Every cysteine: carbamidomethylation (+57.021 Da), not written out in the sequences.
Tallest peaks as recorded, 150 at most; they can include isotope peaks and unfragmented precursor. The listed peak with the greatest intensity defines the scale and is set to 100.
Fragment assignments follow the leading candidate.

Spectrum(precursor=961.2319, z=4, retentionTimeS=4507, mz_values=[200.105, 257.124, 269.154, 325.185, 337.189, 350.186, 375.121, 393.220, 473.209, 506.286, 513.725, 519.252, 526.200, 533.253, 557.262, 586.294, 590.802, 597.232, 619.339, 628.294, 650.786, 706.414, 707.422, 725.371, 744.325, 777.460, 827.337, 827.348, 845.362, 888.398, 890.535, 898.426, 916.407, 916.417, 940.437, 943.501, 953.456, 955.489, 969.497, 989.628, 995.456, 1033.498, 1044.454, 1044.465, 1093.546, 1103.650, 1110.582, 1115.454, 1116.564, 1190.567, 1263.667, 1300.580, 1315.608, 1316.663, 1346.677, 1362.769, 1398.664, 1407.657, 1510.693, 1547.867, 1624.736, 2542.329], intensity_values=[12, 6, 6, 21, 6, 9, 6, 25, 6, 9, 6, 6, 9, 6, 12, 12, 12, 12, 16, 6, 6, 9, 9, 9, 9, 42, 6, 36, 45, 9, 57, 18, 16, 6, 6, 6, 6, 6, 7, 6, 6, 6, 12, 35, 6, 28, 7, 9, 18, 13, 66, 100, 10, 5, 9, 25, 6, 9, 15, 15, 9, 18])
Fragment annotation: 257.12 internal QAG | 325.19 internal PIN | 393.22 y3 | 513.73 b9-H2O++ | 526.20 b4 | 597.23 b5 | 650.79 b12++ | 706.41 y6 | 744.33 b6 | 777.46 y7 | 827.35 b7-H2O | 845.36 b7 | 888.40 a8 | 890.54 y8 | 916.41 b8 | 989.63 y9 | 1044.45 b9 | 1103.65 y10 | 1263.67 y11 | 1300.58 b12 | 1362.77 y12 | 1510.69 b14 | 1624.74 b15 | 2542.33 y23
Top candidate: HLCDAFTAQAGQPINPNTMLNNAVCNVIASLIFAR (0.90)
Mods: only the fixed ones; Precursor mass error: +3.2 ppm; Backbone bonds with an ion: 17 of 34; Protein: Cytochrome P450 2D10 (Cyp2d10, P24456); Location: 162-196; Observed mass: 3840.898 Da

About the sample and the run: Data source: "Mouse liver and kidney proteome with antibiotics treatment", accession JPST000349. The biological source of the sample is Mus musculus. Protease used: trypsin. Note that the instrument was TripleTOF 5600.